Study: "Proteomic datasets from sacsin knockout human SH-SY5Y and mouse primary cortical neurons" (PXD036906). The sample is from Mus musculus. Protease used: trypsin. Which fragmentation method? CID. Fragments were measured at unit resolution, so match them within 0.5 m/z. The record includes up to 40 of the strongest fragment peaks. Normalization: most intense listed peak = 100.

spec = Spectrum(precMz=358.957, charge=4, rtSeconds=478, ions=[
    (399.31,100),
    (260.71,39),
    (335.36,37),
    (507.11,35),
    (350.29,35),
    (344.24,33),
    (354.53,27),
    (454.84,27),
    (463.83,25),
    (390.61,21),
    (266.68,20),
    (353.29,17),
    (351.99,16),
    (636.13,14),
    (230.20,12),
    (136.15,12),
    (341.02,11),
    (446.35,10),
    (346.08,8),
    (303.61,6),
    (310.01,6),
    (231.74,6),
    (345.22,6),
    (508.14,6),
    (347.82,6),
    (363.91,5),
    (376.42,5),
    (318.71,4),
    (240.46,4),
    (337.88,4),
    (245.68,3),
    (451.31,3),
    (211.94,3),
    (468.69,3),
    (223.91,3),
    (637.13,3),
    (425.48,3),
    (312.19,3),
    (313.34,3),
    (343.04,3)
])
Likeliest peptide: (+229.16)-NYEQHRK(+229.16)
Reliability: 99%
Modified residues: a TMT 6/10/11-plex tag on the N-terminus and a TMT 6/10/11-plex tag on K7 | Bonds covered: 6 of 6 | Protein match: Kazrin (Kazn, Q69ZS8) | Residues: 184-190 | Organism: Mus musculus | Measured neutral mass: 1431.799 Da
Fragment matches:
335.36 y_3^2
399.31 y_4^2
463.83 y_5^2
344.24 b_1
507.11 b_2
636.13 b_3
451.31 b_5^2
353.29 b_6^3
454.84 y_5-H2O^2
266.68 y_2^2 or y_4^3
354.53 precursor-H2O^4
136.15 imm(Y)
508.14 b_2 M+1
637.13 b_3 M+1